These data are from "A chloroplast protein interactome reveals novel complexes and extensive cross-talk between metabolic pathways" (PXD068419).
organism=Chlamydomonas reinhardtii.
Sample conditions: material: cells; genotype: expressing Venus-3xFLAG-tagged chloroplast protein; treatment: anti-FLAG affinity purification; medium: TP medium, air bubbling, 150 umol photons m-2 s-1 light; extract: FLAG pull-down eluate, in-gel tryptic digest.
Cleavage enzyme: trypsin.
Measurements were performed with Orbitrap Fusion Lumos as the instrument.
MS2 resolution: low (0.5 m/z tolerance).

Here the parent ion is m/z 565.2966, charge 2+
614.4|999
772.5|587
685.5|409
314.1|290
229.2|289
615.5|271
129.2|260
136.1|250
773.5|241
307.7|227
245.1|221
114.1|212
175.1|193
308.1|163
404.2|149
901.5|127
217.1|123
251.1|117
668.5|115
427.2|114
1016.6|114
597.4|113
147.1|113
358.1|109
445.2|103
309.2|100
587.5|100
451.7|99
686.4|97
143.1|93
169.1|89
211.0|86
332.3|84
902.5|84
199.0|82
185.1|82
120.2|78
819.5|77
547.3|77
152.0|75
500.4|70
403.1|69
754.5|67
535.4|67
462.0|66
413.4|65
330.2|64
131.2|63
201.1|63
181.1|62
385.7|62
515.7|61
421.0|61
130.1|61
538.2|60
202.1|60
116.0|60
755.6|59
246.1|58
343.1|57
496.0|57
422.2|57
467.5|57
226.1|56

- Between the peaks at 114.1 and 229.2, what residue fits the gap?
  Here the gap is 115.1, a match for aspartate (D) with its residue mass of 115.0.

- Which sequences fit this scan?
  1) [Acetyl]-ADESAPLTKR | very strong, 99%

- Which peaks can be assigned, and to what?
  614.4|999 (y5)
772.5|587 (y7)
685.5|409 (y6)
314.1|290 (?)
229.2|289 (b2)
615.5|271 (y5 M+1)
129.2|260 (?)
136.1|250 (?)
773.5|241 (y7 M+1)
307.7|227 (y5^2)
245.1|221 (?)
114.1|212 (b1)
175.1|193 (y1)
308.1|163 (?)
404.2|149 (y3)
901.5|127 (y8)
217.1|123 (?)
251.1|117 (?)
668.5|115 (y6-NH3)
427.2|114 (b4-H2O)
1016.6|114 (y9)
597.4|113 (y5-NH3)
147.1|113 (?)
358.1|109 (b3)
445.2|103 (b4)
309.2|100 (?)
587.5|100 (?)
451.7|99 (?)
686.4|97 (y6 M+1)
143.1|93 (?)
169.1|89 (?)
211.0|86 (b2-H2O)
332.3|84 (?)
902.5|84 (y8 M+1)
199.0|82 (?)
185.1|82 (?)
120.2|78 (?)
819.5|77 (?)
547.3|77 (?)
152.0|75 (?)
500.4|70 (y4-NH3)
403.1|69 (?)
754.5|67 (y7-H2O)
535.4|67 (?)
462.0|66 (?)
413.4|65 (?)
330.2|64 (a3)
131.2|63 (?)
201.1|63 (a2)
181.1|62 (?)
385.7|62 (?)
515.7|61 (?)
421.0|61 (?)
130.1|61 (?)
538.2|60 (?)
202.1|60 (?)
116.0|60 (?)
755.6|59 (?)
246.1|58 (?)
343.1|57 (?)
496.0|57 (?)
422.2|57 (?)
467.5|57 (?)
226.1|56 (?)

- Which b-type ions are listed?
  b1, b2, b3 and b4.